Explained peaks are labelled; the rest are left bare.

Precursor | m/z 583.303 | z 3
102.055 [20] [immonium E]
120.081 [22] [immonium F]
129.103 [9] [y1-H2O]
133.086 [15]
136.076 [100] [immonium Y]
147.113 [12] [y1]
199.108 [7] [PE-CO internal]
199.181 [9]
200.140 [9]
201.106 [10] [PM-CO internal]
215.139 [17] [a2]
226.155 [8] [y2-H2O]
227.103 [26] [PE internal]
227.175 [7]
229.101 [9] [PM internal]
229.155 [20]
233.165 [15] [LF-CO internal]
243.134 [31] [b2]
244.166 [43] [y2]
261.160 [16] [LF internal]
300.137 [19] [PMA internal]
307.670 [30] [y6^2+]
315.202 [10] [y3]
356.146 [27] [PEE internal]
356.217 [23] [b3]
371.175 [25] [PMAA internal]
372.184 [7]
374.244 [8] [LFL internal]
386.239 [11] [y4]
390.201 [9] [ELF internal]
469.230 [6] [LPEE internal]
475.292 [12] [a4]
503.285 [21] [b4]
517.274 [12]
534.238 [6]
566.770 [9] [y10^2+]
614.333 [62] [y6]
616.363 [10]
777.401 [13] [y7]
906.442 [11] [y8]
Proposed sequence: LELFLPEEYPMAAPK - secure, 99%
Calculated mass: 1746.8902 Da
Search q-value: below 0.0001
Protein: Ubiquitin-conjugating enzyme E2 N (UBE2N, P61088)
Location: 54-68
Species: Homo sapiens
Measured neutral mass: 1746.887 Da
Residues whose order the peaks leave open: L1-E2, P6-E7, P10-M11

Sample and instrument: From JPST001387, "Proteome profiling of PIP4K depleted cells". Sample from Homo sapiens. Recorded for this sample: strain: U2OS; material: cells. Protease used: trypsin. Analysis was carried out on Q Exactive.